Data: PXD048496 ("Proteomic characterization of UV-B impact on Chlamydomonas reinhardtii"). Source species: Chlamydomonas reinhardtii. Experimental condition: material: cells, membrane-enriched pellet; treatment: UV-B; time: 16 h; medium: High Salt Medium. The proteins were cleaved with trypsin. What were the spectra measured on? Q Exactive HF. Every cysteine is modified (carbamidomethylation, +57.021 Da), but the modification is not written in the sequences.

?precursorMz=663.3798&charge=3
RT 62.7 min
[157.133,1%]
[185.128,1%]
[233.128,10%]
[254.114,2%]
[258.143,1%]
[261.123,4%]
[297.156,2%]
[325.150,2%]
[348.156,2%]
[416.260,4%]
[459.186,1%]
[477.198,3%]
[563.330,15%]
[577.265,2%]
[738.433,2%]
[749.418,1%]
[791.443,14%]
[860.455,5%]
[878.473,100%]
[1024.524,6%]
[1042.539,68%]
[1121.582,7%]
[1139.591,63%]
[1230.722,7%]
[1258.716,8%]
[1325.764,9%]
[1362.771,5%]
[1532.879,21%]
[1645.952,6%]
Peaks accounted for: y12 1362.771 | y13++ +L 738.433 | y14 +G 1532.879 | y15 +L 1645.952 | y2-NH3 258.143 | b3-H2O 254.114 | b4-H2O 325.150
Call: EAAALGLFTRPLTTASIQK - tentative
Probable co-eluting peptide: LAPYSEVFGLAR (2+, m/z 661.86): b2 185.128 | y4 416.260 | y5 563.330 | y7 791.443 | y8 878.473